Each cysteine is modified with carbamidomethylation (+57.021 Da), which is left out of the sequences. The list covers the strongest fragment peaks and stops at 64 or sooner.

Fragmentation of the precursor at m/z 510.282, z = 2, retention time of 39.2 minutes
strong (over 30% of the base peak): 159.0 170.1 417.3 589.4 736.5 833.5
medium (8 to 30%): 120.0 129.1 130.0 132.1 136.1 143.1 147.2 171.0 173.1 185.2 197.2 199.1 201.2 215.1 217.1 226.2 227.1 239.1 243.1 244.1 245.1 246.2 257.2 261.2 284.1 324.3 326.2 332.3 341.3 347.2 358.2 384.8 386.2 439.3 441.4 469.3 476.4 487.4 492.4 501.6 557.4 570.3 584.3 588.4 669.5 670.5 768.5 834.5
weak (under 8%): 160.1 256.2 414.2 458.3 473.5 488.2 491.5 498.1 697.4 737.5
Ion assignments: 147.2 = y1 +K; 246.2 = y2 +V; 347.2 = y3 +T; 476.4 = y4 +E; 589.4 = y5 +L; 736.5 = y6 +F; 833.5 = y7 +P; 417.3 = y7^2; 284.1 = b2 +WP; 129.1 = y1-H2O; 458.3 = y4-H2O; 414.2 = b3-NH3; 256.2 = a2; 501.6 = parent-H2O^2; 120.0 = immonium F; 737.5 = y6 isotope; 834.5 = y7 isotope
Peptide: WPFLETVK
Assignment confidence: near certain
Backbone bonds with an ion: 7 of 7
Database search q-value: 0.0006
Protein match: Protein HflC (hflC, P57630)
Residues: 56-63
Observed mass: 1018.549 Da
Residues whose order the peaks leave open: none

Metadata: Source organism: Buchnera aphidicola str. APS (Acyrthosiphon pisum). Sample conditions: strain: APS (symbiont of Acyrthosiphon pisum); material: Buchnera cells isolated from pea aphids; host: Acyrthosiphon pisum line LSR1, 4th instar. Proteins were subjected to digestion with trypsin. Analysis was carried out on Orbitrap Fusion. Low-resolution MS/MS; allow 0.5 m/z on fragment masses.